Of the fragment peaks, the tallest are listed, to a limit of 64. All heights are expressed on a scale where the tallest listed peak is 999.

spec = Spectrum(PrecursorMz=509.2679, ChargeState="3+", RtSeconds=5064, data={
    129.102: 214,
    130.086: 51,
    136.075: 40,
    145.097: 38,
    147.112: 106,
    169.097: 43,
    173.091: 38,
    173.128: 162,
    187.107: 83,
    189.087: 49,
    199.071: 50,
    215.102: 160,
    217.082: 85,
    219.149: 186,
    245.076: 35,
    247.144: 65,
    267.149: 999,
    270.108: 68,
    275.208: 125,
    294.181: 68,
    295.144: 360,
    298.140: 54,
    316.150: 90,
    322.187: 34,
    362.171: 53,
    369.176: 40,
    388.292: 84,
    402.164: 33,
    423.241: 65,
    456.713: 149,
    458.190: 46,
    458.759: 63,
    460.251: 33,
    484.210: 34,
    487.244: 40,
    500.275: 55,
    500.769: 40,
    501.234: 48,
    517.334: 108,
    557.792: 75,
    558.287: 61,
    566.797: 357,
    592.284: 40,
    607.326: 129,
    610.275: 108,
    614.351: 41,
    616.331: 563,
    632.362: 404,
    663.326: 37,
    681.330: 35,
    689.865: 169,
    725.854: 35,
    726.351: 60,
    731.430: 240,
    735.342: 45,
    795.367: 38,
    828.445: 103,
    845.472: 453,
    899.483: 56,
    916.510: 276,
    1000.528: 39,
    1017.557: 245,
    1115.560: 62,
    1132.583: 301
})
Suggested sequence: FFVDTANVDEIKK (confidence 0.95)
Elemental formula: C70H108N16O22
Calculated monoisotopic mass: 1524.7824 Da
Protein match: Probable transaldolase (tal, C0CUV8)
Location: 3-15
Taxon: [Clostridium] asparagiforme
Precursor neutral mass: 1524.782 Da
Residues the ladder does not order: none
Explained peaks: 129.10 y1-18; 130.09 y1-17; 145.10 int TA-28; 147.11 y1; 173.09 int TA; 187.11 int VD-28; 189.09 int DT-28; 199.07 int DT-18; 215.10 int VD; 217.08 int DT; 219.15 int FV-28; 245.08 int DE; 247.14 int FV; 267.15 a2; 275.21 y2; 295.14 b2; 298.14 int VDT-18; 316.15 int VDT; 362.17 int FVD; 388.29 y3; 402.16 int DTAN; 423.24 y7^2; 458.19 int NVDE; 458.76 y8^2; 500.28 y9-18^2; 500.77 y9-17^2; 517.33 y4; 557.79 y10-18^2; 558.29 y10-17^2; 566.80 y10^2; 607.33 y11-18^2; 614.35 y5-18; 616.33 y11^2; 632.36 y5; 681.33 b6; 689.87 y12^2; 731.43 y6; 795.37 b7; 828.45 y7-17; 845.47 y7; 899.48 y8-17; 916.51 y8; 1000.53 y9-17; 1017.56 y9; 1115.56 y10-17; 1132.58 y10

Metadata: Anaerobic cultures treated 4 h with 50 µM urolithin M6 or DMSO; cells pelleted, PBS-washed, sonicated in Tris/NaCl lysis buffer with protease inhibitors; soluble proteins analysed by untargeted LC-MS/MS on an Orbitrap Fusion. The digesting enzyme was trypsin. Measurements were performed with Orbitrap Fusion as the instrument.